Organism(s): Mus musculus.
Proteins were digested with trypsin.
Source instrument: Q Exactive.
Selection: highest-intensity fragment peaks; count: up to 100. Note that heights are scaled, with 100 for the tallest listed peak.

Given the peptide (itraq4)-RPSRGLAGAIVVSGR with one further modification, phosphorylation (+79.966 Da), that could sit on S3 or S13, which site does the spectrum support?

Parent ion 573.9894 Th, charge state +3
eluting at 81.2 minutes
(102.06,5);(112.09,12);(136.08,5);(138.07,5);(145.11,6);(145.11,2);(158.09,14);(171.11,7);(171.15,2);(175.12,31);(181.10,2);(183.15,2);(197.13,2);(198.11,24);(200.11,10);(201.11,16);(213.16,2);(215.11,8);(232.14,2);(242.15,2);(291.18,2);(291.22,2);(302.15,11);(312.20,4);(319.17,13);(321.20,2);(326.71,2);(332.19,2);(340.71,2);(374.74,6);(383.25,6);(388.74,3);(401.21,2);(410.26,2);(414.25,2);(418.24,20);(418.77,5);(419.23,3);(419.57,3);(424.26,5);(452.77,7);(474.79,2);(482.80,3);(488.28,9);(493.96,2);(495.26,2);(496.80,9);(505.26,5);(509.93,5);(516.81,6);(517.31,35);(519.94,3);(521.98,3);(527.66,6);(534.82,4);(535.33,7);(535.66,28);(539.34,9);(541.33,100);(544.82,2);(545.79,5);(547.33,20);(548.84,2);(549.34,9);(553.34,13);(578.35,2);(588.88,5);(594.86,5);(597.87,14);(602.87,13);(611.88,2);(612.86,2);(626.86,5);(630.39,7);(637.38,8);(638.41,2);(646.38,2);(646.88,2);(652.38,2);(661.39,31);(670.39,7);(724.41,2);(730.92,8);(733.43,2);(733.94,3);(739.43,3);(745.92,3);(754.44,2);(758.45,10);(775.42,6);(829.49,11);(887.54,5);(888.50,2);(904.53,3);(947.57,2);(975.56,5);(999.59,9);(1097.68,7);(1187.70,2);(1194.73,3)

The modification lies on S3, hence (itraq4)-RPS(ph)RGLAGAIVVSGR. y3 at 319.17, y4 at 418.24 and y5 at 517.31 can be matched with the modification on S3, but not with it on S13.

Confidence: 99%
Identified fragments:
ion	m/z
imm R-NH3	112.09
cleaved tag	145.11
y1-NH3	158.09
internal GL	171.11
y1	175.12
internal IV	213.16
y2-NH3	215.11
y2	232.14
internal GLA	242.15
y3-NH3	302.15
b4-H3PO4²⁺	312.20
y3	319.17
b5-H3PO4²⁺	340.71
y4-NH3	401.21
y4	418.24
b9-H3PO4²⁺	496.80
y5	517.31
prec-H3PO4³⁺	541.33
b9²⁺	545.79
b10-H3PO4²⁺	553.34
y12²⁺	578.35
b11-H3PO4²⁺	602.87
y13-H3PO4²⁺	612.86
y6	630.39
y14-H3PO4²⁺	661.39
y8	758.45
y9	829.49
y11	999.59